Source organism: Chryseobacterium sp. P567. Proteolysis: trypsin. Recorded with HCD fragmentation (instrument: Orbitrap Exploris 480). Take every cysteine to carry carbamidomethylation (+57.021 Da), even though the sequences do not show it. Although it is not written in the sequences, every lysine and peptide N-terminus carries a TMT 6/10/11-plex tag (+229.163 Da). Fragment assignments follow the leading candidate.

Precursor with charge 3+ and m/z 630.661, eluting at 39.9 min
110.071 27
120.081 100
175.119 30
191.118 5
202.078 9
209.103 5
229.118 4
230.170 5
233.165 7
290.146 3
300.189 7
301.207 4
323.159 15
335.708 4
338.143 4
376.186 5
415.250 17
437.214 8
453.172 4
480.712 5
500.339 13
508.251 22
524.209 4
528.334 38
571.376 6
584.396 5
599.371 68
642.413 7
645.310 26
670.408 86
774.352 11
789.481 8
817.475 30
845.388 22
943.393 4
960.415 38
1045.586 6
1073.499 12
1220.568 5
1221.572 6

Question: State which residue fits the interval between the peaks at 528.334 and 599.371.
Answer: Measured gap 71.037 versus residue mass 71.037: a match to alanine (A).

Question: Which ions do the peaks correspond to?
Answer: y(1) = 175.119; y(2) = 290.146; y(3) = 437.214; y(4) = 508.251; y(5) = 645.310; y(5)^2 = 323.159; y(6) = 774.352; y(7) = 845.388; y(8) = 960.415; y(8)^2 = 480.712; y(9) = 1073.499; y(10) = 1220.568; b(1) = 301.207; b(3) = 415.250; b(4) = 528.334; b(5) = 599.371; b(6) = 670.408; b(7) = 817.475; b(9) = 1045.586; y(8)-NH3 = 943.393; a(4) = 500.339; a(5) = 571.376; a(6) = 642.413; a(7) = 789.481; internal HA = 209.103; internal ID = 229.118; internal AEH = 338.143; internal FID = 376.186; internal DAEH = 453.172; imm. H = 110.071; imm. F = 120.081; cleaved tag = 230.170; y(10)+i = 1221.572

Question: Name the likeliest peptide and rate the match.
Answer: AGGIAAFIDAEHAFDR
Estimated probability: 99%

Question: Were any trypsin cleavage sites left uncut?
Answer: No site was missed.

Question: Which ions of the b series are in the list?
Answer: b1, b3, b4, b5, b6, b7 and b9.